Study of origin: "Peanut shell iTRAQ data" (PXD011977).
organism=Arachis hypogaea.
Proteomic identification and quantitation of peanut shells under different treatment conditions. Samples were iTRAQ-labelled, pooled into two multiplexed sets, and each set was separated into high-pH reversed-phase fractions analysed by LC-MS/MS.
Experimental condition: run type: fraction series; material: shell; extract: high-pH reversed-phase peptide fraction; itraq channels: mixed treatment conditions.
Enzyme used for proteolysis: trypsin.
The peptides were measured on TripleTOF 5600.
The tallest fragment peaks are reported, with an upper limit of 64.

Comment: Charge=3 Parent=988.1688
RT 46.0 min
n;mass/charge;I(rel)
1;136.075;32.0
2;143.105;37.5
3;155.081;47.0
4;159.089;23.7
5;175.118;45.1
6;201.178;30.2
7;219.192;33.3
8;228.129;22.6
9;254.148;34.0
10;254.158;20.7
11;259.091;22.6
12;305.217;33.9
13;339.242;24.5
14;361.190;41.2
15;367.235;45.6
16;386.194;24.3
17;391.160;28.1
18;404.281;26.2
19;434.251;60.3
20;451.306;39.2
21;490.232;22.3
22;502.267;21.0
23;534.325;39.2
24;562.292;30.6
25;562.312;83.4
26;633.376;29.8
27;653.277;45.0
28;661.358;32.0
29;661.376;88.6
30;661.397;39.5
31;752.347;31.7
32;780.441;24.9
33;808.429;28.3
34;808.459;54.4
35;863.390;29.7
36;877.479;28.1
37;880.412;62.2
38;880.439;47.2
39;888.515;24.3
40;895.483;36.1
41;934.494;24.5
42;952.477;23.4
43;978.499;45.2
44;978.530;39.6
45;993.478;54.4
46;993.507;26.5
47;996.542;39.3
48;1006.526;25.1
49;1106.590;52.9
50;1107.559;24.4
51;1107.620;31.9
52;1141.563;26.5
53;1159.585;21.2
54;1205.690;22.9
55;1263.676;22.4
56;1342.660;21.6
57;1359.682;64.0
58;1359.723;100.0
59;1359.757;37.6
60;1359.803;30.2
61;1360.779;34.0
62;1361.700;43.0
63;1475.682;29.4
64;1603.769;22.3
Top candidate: (+304.21)-EQVFSTYSDNQPGVLIQVYEGER
How sure: near certain
Other candidates: nothing close
Modified residues: an iTRAQ 8-plex tag on the N-terminus; Chemical formula: C124[13C]7H200N33[15N]O44; Precursor error: +6.2 ppm; Intensity explained: 52%; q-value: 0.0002
Identified fragments: 136.075 imm(Y), 155.081 PG internal, 175.118 y1, 254.148 PGV internal, 361.190 y3, 367.235 PGVL internal, 434.251 b1, 490.232 y4, 534.325 a2, 562.312 b2, 633.376 a3, 653.277 y5, 661.376 b3, 752.347 y6, 808.459 b4, 863.390 y7-NH3, 877.479 b5-H2O, 880.412 y7, 895.483 b5, 978.530 b6-H2O, 993.507 y8, 996.542 b6, 1106.590 y9, 1141.563 b7-H2O, 1159.585 b7, 1359.723 y12, 1475.682 b10, 1603.769 b11